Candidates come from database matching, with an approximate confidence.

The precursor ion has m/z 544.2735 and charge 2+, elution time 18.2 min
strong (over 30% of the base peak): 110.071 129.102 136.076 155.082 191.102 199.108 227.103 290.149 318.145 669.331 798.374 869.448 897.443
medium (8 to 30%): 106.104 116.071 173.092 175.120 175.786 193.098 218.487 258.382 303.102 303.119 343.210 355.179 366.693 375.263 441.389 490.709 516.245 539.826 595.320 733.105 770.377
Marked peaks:
ion	m/z
y2 +TA	191.102
b3 +SVR	343.210
b6 +PND	669.331
b7 +E	798.374
b8 +V	897.443
y2-H2O	173.092
a7	770.377
a8	869.448
Possible identities:
* SVRPNDEVTA (confidence 80%)
Measured neutral mass: 1086.532 Da

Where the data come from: This one is from Homo sapiens. Sample details: material: buccal epithelial cells; clinical group: healthy control. Proteolysis: trypsin. For these measurements the instrument was Q Exactive HF-X and fragmentation was done by HCD.